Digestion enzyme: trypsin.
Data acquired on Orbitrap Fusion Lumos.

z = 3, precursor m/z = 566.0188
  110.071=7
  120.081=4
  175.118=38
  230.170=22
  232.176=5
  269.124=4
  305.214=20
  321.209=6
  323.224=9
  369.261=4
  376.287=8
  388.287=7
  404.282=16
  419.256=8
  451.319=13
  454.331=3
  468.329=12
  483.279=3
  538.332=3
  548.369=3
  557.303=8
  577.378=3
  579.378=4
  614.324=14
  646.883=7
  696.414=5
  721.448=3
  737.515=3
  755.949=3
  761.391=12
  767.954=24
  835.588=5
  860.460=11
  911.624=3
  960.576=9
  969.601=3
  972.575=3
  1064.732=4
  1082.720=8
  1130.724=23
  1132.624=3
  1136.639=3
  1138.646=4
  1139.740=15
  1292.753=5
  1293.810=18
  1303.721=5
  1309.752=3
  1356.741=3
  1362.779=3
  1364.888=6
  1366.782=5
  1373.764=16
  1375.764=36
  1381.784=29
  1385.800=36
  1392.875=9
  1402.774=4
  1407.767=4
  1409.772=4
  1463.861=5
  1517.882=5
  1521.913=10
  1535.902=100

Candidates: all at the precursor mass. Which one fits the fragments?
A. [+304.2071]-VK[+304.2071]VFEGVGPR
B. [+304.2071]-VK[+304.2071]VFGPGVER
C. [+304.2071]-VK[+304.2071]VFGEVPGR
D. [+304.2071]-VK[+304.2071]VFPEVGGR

Which one? B, [+304.2071]-VK[+304.2071]VFGPGVER.

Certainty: 99%
Labelled peaks: 120.081 -> immonium F | 175.118 -> y1 | 305.214 -> intact tag | 376.287 -> a1 | 404.282 -> b1 | 468.329 -> b3^2 | 557.303 -> y5 | 614.324 -> y6 | 646.883 -> y9^2 | 761.391 -> y7 | 860.460 -> y8 | 1082.720 -> b4 | 1139.740 -> b5 | 1292.753 -> y9 | 1293.810 -> b7 | 1364.888 -> a8 | 1392.875 -> b8 | 1521.913 -> b9